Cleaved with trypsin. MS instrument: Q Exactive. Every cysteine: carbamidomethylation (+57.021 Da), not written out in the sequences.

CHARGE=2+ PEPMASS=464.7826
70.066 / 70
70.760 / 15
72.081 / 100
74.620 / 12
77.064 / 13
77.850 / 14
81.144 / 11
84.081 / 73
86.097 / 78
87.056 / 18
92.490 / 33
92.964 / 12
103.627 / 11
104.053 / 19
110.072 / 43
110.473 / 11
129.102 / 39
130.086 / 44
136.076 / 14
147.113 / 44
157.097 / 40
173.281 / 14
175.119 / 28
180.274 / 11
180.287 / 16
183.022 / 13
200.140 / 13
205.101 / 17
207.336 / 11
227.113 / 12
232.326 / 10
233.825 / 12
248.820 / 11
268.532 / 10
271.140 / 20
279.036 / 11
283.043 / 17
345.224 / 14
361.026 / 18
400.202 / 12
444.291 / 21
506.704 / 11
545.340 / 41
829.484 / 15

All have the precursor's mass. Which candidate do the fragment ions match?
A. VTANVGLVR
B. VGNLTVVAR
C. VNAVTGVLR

B, that is, VGNLTVVAR. In terms of matched b and y ions, the counts are 3 for A, 7 for B and 4 for C.

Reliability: near certain, 99%
Interpreted peaks:
72.081	imm V
86.097	imm L/I
87.056	imm N
129.102	a2
157.097	b2
175.119	y1
271.140	b3
345.224	y3
444.291	y4
545.340	y5
829.484	y8